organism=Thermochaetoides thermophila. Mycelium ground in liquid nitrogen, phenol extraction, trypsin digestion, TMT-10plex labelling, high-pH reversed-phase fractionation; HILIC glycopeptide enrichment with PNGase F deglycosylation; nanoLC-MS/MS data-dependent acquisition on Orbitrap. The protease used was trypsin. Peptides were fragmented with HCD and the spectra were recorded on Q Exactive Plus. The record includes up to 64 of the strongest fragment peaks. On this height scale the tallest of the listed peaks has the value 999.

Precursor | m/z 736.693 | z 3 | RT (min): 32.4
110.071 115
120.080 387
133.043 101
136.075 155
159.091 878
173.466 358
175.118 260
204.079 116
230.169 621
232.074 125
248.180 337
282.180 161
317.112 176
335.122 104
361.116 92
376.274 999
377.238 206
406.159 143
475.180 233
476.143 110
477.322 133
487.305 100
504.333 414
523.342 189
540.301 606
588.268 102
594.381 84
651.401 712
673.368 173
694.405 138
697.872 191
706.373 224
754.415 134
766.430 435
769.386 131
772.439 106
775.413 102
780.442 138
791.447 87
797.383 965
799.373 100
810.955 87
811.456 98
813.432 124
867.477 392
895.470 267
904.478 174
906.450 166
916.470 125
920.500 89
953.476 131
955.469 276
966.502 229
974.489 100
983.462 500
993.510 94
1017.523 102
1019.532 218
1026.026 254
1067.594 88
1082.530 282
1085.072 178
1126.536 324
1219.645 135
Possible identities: {"[+229.1629]-FYPC[+57.0215]WVC[+57.0215]AEDFQK[+229.1629]": 0.99}
Formula: C97[13C]8H148N20[15N]2O26S2
Explained intensity: 59%
Cleavages seen: 11 of 12
From protein: Sulfhydryl oxidase (CTHT_0048490, G0SB10)
Taxon: Chaetomium thermophilum
Measured neutral mass: 2207.057 Da
Peak labels:
immonium F: 120.080
immonium C(cam): 133.043
immonium Y: 136.075
immonium W: 159.091
internal-C[+57.0215]A-CO: 204.079
tag ion: 230.169
internal-C[+57.0215]A: 232.074
internal-C[+57.0215]AE: 361.116
y1: 376.274
b1: 377.238
internal-C[+57.0215]AED: 476.143
y2-NH3: 487.305
y2: 504.333
b2: 540.301
y3: 651.401
y4: 766.430
a4: 769.386
b4: 797.383
y5: 895.470
a5: 955.469
y6: 966.502
b5: 983.462
b6: 1082.530
y7: 1126.536